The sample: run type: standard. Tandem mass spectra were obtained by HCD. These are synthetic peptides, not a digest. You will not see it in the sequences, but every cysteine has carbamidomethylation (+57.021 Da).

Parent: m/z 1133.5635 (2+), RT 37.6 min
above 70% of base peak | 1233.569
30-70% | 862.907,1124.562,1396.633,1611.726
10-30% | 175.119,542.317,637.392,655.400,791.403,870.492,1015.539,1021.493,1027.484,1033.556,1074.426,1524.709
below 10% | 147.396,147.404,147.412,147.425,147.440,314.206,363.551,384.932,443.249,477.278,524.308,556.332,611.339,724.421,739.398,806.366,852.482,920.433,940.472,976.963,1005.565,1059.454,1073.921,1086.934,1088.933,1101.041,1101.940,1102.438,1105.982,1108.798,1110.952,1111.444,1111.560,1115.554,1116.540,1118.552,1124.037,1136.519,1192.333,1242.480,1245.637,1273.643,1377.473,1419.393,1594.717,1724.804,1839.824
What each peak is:
175.119	y1
314.206	b3
443.249	internal LTLD
477.278	y4
524.308	b5-H2O
542.317	b5
637.392	b6-H2O
655.400	b6
724.421	b7-H2O
791.403	y7
806.366	y14++
852.482	b8-H2O
862.907	y15++
870.492	b8
976.963	y17++
1005.565	a9
1015.539	b9-H2O
1021.493	y9
1027.484	y18++
1033.556	b9
1124.562	parent-H2O++
1136.519	y10
1233.569	y11
1245.637	b11
1396.633	y12
1611.726	y14
1724.804	y15
1839.824	y16
Sequence: VLTLDLSQYPDTEGQESSKR (prob. 0.99)
Elemental formula: C96H156N26O37
Bonds covered: 12 of 19
Measured neutral mass: 2265.112 Da